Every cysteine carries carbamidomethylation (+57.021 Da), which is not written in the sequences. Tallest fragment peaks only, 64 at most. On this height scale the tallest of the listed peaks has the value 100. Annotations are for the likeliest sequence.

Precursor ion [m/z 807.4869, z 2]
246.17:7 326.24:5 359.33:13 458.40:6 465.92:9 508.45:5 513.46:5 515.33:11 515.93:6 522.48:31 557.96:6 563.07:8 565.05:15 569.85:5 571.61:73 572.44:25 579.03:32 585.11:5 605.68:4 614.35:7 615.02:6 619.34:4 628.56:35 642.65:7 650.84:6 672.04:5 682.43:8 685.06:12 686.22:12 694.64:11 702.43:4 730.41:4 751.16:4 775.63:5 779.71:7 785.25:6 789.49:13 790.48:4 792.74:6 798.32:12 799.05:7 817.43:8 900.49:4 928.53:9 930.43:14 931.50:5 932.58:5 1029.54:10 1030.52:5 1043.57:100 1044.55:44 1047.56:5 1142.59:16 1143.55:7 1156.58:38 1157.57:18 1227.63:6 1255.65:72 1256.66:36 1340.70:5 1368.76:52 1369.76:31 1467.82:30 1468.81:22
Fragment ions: {"1043.57": "b9", "1255.65": "b11", "1368.76": "b12", "1044.55": "b9 13C", "1156.58": "b10", "1256.66": "b11 13C", "628.56": "b11++", "579.03": "b10++", "1369.76": "b12 13C", "522.48": "b9++", "1467.82": "b13", "1468.81": "b13 13C", "1157.57": "b10 13C", "359.33": "y3", "798.32": "p-H2O++", "685.06": "b12++", "515.33": "y9-H2O++", "694.64": "y12++", "1029.54": "y9-H2O", "928.53": "b8", "682.43": "b6", "246.17": "y2", "650.84": "y11++", "458.40": "y4", "1227.63": "a11", "1340.70": "a12", "932.58": "y8", "1047.56": "y9", "751.16": "y13++", "900.49": "a8"}
Candidates, best first:
1. LISPRDFVDLVLVK (99%)
Mods: none
Molecular formula: C76H128N18O20
Matched intensity: 68%
Backbone bonds with an ion: 11 of 13
Residues whose order the peaks leave open: P4-R5, F7-V8

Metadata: Conditions of this sample: run type: standard; material: synthetic tryptic peptide pool. Mass spectrometer: Orbitrap Fusion ETD. Fragmentation method: CID. Low-resolution MS/MS; allow 0.5 m/z on fragment masses. These are synthetic peptides, not a digest.